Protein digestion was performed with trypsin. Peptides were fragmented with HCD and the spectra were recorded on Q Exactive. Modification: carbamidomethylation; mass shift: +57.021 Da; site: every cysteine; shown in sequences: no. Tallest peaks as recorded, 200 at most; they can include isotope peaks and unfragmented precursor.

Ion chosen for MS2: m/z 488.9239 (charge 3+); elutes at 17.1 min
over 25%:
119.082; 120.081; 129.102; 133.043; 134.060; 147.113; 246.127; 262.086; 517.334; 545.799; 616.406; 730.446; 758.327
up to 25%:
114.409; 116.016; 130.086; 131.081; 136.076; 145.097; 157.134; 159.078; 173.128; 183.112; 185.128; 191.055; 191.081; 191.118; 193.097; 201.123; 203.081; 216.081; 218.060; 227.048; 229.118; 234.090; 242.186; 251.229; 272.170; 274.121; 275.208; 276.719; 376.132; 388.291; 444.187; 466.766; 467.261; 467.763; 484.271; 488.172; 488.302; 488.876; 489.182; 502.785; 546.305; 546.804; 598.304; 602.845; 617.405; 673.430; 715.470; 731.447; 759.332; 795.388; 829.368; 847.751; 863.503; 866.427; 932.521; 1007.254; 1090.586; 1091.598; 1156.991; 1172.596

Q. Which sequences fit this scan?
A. TCISAGCVVELKK [99%]

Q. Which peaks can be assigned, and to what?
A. y1-H2O = 129.102, b2 = 262.086, imm(C(cam)) = 133.043, y5 = 616.406, y1 = 147.113, y10²⁺ = 545.799, y4 = 517.334, y8 = 932.521, y6 = 715.470, y10 = 1090.586, y1-NH3 = 130.086, y5 M+1 = 617.405, y2 = 275.208, y3 = 388.291, y10 M+1 = 1091.598, y8²⁺ = 466.766, y10²⁺ M+1 = 546.305, b4-H2O = 444.187, a2 = 234.090, y10²⁺ M+2 = 546.804

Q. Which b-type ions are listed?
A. b2.

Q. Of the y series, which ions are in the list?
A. y1, y2, y3, y4, y5, y6, y8 and y10.

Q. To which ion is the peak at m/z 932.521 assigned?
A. m/z 932.521 is y8: the last 8 residues (GCVVELKK), charge 1+.